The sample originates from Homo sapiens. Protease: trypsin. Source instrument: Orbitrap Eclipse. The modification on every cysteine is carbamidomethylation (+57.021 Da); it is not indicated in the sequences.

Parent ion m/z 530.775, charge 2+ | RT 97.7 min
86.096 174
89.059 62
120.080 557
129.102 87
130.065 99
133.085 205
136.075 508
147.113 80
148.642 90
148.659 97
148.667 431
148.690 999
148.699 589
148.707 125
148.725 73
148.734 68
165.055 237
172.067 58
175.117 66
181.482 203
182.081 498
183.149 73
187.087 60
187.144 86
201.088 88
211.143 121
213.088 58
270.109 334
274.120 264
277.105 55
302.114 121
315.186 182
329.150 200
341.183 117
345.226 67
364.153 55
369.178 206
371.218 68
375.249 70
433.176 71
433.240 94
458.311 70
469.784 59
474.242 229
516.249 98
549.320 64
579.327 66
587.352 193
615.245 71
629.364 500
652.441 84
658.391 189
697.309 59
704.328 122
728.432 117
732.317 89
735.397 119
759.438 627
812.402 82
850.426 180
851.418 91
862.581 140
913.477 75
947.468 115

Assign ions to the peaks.
759.44,y7
274.12,a2
587.35,y5
658.39,y6
86.10,immonium L/I
302.11,b2
458.31,y4
371.22,y7-18^2+
345.23,y3
175.12,y1

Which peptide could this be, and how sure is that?
DWTAELGIR
Est. probability: 0.99
Probably mixed in: LKLPSIPLVPVSAQK (3+, m/z 530.67): y1 147.11, y4 433.24, y6 629.36, b6 652.44, y7 728.43, b8 862.58